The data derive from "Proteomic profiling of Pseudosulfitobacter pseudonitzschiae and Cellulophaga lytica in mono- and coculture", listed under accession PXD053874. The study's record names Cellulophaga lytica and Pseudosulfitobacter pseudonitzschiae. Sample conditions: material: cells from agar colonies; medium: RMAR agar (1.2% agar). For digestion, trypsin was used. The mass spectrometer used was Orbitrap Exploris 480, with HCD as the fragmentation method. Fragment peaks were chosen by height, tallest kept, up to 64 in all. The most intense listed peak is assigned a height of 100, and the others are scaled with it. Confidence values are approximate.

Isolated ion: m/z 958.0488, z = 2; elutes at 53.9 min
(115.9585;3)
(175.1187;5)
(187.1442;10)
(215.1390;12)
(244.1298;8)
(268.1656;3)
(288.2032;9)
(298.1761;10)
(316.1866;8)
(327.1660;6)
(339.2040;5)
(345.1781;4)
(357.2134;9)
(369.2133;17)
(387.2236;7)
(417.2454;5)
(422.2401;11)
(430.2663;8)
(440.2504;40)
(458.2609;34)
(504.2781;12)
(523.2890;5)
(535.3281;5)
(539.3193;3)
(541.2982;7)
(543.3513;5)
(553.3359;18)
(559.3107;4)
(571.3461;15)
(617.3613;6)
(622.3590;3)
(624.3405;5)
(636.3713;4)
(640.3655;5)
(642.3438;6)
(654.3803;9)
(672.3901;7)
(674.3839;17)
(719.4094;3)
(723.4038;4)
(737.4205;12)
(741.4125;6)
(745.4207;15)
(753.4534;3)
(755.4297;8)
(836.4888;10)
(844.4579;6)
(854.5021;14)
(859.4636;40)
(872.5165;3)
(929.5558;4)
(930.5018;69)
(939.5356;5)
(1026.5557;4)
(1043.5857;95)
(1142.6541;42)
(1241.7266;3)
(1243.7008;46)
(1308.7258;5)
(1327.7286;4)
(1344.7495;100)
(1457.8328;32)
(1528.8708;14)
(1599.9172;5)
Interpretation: TLTAAITTVLANAGLSELR [0.99]
PTMs: none | Molecular formula: C83H147N23O28 | Theoretical neutral mass: 1914.0786 Da | Precursor mass error: +2.3 ppm | Intensity explained: 85% | Bonds covered: 17 of 18 | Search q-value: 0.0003 | Cleavage: one end was not made by the enzyme | Order not shown by the fragments: T1-L2
Assigned peaks: 175.1187 y1, 288.2032 y2, 417.2454 y3, 504.2781 y4, 617.3613 y5, 674.3839 y6, 745.4207 y7, 859.4636 y8, 930.5018 y9, 1043.5857 y10, 1142.6541 y11, 1243.7008 y12, 622.3590 y12(2+), 1344.7495 y13, 1457.8328 y14, 1528.8708 y15, 1599.9172 y16, 215.1390 b2, 316.1866 b3, 387.2236 b4, 458.2609 b5, 571.3461 b6, 672.3901 b7, 872.5165 b9, 1026.5557 y10-17, 1327.7286 y13-17, 298.1761 b3-18, 369.2133 b4-18, 440.2504 b5-18, 553.3359 b6-18, 654.3803 b7-18, 755.4297 b8-18, 854.5021 b9-18, 187.1442 a2, 430.2663 a5, 543.3513 a6, 244.1298 internal TAA, 357.2134 internal LTAA